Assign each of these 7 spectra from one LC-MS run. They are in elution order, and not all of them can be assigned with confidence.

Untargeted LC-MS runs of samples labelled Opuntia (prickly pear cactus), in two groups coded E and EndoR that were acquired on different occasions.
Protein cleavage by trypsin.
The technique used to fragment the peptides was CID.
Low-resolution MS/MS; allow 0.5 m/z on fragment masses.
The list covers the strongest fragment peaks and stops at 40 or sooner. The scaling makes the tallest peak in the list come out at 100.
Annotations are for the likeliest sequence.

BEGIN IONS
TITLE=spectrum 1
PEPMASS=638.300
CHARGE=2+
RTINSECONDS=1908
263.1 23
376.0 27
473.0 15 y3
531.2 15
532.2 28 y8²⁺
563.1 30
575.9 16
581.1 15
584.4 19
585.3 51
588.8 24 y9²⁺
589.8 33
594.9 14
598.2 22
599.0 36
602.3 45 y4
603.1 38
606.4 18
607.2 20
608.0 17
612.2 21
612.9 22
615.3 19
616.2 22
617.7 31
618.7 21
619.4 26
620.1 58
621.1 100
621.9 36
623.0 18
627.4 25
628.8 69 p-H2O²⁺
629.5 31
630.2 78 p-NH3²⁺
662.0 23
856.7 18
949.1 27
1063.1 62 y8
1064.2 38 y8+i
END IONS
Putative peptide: VIDAM(+15.99)QEYYK, probability 0.90

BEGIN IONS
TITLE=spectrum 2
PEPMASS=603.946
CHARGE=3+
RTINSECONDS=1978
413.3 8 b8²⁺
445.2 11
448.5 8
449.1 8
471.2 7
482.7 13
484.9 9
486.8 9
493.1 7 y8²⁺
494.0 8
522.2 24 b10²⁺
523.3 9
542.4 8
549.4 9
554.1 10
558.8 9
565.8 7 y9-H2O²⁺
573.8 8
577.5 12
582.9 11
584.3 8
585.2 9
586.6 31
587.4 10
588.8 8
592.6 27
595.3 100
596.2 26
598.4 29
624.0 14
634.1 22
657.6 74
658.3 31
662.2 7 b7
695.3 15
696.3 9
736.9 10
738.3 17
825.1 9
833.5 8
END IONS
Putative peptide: AIHTAPAYAM(+15.99)NDEFSR, probability 0.90

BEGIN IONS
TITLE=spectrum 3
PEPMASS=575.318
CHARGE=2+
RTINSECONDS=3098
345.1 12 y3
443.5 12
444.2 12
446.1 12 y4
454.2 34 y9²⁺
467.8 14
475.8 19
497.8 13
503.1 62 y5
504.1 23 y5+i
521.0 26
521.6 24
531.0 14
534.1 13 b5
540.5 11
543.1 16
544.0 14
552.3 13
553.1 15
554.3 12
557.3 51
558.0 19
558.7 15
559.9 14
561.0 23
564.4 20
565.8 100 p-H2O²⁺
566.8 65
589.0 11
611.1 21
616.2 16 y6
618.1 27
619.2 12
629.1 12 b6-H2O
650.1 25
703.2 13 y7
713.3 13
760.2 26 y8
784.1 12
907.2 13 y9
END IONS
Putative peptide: ELFGSIGTVAR, probability 0.95

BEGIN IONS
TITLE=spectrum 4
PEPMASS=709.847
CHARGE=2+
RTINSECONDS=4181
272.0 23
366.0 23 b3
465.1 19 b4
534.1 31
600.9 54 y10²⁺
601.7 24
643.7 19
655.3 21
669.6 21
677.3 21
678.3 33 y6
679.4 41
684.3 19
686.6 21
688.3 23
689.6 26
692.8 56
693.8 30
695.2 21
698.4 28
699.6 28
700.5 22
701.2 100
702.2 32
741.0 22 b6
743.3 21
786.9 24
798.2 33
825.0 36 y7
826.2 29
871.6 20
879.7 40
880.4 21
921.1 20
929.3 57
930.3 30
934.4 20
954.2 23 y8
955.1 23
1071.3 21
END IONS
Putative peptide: AFFVEFSELDSK, probability 0.90

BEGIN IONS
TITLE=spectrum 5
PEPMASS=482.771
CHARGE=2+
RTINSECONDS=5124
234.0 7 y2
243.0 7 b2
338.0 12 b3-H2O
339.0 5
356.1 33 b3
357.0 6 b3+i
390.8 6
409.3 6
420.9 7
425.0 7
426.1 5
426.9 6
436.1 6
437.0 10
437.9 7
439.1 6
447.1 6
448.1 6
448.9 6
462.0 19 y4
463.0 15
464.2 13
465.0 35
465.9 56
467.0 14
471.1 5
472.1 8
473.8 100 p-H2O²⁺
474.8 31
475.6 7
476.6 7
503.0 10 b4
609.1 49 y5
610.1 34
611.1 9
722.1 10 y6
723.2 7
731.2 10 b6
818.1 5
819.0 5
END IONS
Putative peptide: EIIFDLSK, probability 0.90

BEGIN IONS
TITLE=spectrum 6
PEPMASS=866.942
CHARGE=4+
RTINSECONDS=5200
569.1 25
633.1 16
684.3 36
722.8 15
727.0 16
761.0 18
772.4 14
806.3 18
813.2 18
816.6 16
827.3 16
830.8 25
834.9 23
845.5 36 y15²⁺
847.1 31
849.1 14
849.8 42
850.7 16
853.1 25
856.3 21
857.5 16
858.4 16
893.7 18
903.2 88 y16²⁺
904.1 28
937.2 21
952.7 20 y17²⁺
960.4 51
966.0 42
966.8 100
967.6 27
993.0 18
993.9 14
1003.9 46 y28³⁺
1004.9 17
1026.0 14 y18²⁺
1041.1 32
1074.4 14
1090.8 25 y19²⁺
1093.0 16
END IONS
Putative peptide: GLGVELPFSGGGLTEM(+15.99)VDSPVAQNLYVSSIFHK, probability 0.90

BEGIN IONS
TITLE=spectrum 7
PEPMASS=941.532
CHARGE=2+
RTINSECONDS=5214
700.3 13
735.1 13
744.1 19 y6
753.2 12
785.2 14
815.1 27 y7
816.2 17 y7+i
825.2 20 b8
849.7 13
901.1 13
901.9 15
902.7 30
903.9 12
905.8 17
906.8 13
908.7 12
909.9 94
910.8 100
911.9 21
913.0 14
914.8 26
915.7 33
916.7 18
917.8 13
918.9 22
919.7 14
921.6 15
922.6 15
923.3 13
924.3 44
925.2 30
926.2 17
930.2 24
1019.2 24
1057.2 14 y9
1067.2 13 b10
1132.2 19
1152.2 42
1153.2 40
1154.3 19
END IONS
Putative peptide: ILLDIADALEANEQLIK, probability 0.60 / none of these, probability 0.40